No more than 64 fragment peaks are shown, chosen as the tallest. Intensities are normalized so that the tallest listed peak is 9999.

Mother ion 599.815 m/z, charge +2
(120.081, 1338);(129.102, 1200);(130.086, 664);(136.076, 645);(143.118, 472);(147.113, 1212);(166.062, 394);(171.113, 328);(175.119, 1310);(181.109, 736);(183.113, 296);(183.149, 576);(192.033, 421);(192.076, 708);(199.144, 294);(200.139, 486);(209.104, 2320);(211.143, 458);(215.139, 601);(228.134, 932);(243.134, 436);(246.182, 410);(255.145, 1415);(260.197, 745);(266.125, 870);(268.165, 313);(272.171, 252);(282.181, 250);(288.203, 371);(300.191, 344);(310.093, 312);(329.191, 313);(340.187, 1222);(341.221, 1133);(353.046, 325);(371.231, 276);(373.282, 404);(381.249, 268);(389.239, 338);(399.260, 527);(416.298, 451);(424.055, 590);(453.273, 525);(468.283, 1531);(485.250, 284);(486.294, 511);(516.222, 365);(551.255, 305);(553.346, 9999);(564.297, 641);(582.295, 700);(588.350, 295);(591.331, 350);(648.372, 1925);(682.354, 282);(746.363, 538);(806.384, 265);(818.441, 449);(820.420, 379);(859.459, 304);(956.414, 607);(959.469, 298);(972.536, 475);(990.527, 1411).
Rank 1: AHGLGDPTGFVK
Certainty: 99%
Modifications: none; Chemical formula: C54H83N15O16; Theoretical neutral mass: 1197.6142 Da; Explained intensity: 30%; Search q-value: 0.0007; Measured neutral mass: 1197.615 Da; Order not shown by the fragments: G5-D6, P7-G9
Annotation: 209.104 is b2; 648.372 is y6; 990.527 is y10; 120.081 is F immonium; 147.113 is y1; 129.102 is y1-H2O; 228.134 is int. GLG; 266.125 is b3; 181.109 is a2; 130.086 is y1-NH3; 564.297 is y11^2+; 246.182 is y2; 820.420 is y8; 551.255 is b6; 806.384 is b9

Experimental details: The digest was prepared with trypsin. MS instrument: Q Exactive HF | fragmentation: HCD.